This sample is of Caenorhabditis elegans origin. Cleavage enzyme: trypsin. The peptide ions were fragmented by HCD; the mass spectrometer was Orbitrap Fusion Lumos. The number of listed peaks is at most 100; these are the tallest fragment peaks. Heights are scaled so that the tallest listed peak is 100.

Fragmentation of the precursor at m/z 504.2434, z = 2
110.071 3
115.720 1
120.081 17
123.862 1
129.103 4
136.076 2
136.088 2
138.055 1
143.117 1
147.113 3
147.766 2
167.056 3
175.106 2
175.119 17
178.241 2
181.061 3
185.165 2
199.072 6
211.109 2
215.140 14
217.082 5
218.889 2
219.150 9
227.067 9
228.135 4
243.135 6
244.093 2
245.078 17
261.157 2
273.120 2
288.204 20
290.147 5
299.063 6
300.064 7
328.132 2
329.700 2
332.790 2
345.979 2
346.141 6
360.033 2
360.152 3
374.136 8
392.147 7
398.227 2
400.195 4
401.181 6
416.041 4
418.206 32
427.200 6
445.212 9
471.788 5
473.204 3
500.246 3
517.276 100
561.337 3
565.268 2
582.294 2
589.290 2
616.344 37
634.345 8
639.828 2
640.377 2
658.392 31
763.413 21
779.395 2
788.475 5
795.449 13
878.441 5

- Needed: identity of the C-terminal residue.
  R, arginine.

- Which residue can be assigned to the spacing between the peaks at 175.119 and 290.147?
  Spacing 115.028 -> aspartate (D), residue mass 115.027.

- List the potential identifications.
  EDFVVQDR (high, 99%)

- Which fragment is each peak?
  y1 175.119
y2 290.147
y3 418.206
y4 517.276
y5 616.344
y6 763.413
y7 878.441
b2 245.078
b3 392.147
y2-NH3 273.120
y3-H2O 400.195
y3-NH3 401.181
y4-NH3 500.246
b2-H2O 227.067
b3-H2O 374.136
b4-H2O 473.204
a2 217.082
int. VQ 228.135
int. QD 244.093
F immonium 120.081

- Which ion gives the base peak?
  The peak at m/z 517.276 is y4: the last 4 residues (VQDR), charge 1+.

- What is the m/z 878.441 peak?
  Ion: y7. m/z: 878.441. Corresponds to the last 7 residues (DFVVQDR), charge 1+.